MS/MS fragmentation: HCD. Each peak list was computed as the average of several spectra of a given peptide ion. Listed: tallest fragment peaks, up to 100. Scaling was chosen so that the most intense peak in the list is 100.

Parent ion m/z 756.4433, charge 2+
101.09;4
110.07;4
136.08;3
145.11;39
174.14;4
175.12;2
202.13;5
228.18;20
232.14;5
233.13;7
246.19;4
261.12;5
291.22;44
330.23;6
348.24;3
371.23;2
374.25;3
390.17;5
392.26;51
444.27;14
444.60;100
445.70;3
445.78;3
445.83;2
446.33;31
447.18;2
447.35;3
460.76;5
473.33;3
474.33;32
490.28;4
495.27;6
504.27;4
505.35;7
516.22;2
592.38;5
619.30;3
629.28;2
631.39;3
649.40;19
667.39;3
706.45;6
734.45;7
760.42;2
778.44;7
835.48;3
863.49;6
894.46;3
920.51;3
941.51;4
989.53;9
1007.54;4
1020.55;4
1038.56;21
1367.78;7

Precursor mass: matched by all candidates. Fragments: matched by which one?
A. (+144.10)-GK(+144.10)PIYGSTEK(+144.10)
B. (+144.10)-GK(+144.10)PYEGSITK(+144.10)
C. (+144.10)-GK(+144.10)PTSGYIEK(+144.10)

Answer: B
Matched b and y ions per candidate: 5 for A, 16 for B and 6 for C.

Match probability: 99%
Fragment ions:
m/z 291.22: y1
m/z 392.26: y2
m/z 505.35: y3
m/z 592.38: y4
m/z 649.40: y5
m/z 778.44: y6
m/z 941.51: y7
m/z 1038.56: y8
m/z 202.13: b1
m/z 474.33: b2
m/z 734.45: b4
m/z 863.49: b5
m/z 920.51: b6
m/z 460.76: b6^2+
m/z 1007.54: b7
m/z 504.27: b7^2+
m/z 374.25: y2-H2O
m/z 631.39: y5-H2O
m/z 1020.55: y8-H2O
m/z 989.53: b7-H2O
m/z 495.27: b7-H2O^2+
m/z 174.14: a1
m/z 446.33: a2
m/z 706.45: a4
m/z 835.48: a5
m/z 233.13: int. PY-CO
m/z 261.12: int. PY
m/z 390.17: int. PYE
m/z 136.08: Imm-Y
m/z 145.11: intact tag